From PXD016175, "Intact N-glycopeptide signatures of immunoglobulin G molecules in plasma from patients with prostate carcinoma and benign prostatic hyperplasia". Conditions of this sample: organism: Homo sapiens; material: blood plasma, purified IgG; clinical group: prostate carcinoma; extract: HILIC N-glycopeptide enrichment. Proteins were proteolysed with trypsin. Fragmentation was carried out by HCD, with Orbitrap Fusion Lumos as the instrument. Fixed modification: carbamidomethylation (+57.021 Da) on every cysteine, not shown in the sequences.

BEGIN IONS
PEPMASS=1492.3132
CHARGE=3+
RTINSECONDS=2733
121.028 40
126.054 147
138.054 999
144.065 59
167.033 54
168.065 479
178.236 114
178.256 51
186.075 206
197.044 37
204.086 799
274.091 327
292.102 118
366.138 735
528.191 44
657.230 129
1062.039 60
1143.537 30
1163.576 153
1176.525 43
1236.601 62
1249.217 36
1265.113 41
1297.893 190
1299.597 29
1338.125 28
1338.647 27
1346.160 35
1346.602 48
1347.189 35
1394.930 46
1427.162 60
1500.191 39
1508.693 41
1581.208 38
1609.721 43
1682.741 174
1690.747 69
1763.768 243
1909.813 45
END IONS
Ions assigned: nothing assigned
Top hit: unassigned